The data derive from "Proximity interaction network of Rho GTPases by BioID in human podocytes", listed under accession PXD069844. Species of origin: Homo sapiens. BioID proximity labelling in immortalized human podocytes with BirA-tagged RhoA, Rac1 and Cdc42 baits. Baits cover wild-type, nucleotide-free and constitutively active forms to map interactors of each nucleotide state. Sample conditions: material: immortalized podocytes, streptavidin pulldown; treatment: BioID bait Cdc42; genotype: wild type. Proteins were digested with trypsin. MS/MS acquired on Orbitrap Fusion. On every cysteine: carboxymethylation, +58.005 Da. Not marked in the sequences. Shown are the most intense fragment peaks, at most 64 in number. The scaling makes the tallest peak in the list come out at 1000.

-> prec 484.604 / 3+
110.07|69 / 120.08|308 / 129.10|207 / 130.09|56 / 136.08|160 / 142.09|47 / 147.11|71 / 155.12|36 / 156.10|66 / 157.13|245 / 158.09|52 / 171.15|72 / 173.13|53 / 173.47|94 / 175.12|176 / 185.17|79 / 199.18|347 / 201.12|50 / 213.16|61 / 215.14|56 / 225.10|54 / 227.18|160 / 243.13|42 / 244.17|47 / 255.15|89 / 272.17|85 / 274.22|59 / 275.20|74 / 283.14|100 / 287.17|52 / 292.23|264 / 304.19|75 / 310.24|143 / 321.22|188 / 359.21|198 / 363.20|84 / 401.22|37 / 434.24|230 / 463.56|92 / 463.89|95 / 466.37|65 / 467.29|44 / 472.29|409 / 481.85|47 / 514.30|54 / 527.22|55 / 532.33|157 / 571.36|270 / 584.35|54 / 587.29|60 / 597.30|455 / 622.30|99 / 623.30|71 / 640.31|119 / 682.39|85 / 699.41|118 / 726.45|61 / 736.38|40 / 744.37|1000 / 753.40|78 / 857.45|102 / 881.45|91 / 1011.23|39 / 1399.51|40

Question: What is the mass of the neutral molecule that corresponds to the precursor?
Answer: The neutral mass is 1450.790 Da, from (m/z − 1.00728) × 3.

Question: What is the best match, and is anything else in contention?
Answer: NSSHTLLQVLSPR
Posterior probability: 99%

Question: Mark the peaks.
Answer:
472.29 → y4
571.36 → y5
359.21 → y3
175.12 → y1
640.31 → b6
699.41 → y6
622.30 → b6-H2O
881.45 → b8
255.15 → y2-NH3
272.17 → y2
682.39 → y6-NH3
753.40 → b7
110.07 → imm(H)
527.22 → b5
158.09 → y1-NH3

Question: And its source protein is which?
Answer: Lysine-specific demethylase 5A (KDM5A, P29375), residues 1065 to 1077.

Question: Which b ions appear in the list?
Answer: b5, b6, b7 and b8.

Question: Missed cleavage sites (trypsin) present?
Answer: The peptide contains none.

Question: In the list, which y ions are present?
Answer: y1, y2, y3, y4, y5 and y6.